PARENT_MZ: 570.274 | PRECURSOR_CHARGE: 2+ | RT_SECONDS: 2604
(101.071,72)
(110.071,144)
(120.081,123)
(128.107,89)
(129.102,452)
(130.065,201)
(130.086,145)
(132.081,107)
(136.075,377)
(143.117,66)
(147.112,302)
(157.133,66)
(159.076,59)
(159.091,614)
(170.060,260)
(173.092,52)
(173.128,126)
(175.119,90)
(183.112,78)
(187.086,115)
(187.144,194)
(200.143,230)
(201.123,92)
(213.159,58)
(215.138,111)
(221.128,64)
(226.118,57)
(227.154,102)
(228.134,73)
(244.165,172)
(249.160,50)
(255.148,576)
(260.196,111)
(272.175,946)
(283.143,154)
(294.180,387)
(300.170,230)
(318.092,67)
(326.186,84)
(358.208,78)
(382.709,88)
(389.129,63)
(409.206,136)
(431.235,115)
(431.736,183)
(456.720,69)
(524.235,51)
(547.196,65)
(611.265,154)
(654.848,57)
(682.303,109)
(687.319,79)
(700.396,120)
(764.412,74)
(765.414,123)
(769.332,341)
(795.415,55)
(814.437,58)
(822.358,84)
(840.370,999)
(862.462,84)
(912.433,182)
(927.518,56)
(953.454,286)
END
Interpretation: WLASASDDFK 99%
PTMs: none | Elemental formula: C52H74N12O17 | Monoisotopic mass: 1138.5295 Da | Intensity explained: 50% | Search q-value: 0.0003 | Neutral mass: 1138.533 Da
Marked peaks: 147.112 y1, 294.180 y2, 409.206 y3, 524.235 y4, 611.265 y5, 682.303 y6, 769.332 y7, 840.370 y8, 953.454 y9, 300.170 b2, 129.102 y1-H2O, 130.086 y1-NH3, 822.358 y8-H2O, 272.175 a2, 159.076 internal AS, 318.092 internal SDD, 389.129 internal ASDD, 120.081 imm(F), 159.091 imm(W)

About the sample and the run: The sample material stems from Actinia fragacea. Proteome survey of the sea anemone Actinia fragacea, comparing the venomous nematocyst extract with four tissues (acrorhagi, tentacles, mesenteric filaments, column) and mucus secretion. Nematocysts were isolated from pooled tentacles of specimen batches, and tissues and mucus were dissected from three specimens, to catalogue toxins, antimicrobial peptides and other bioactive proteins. Digested with trypsin. Analysis was carried out on Q Exactive HF.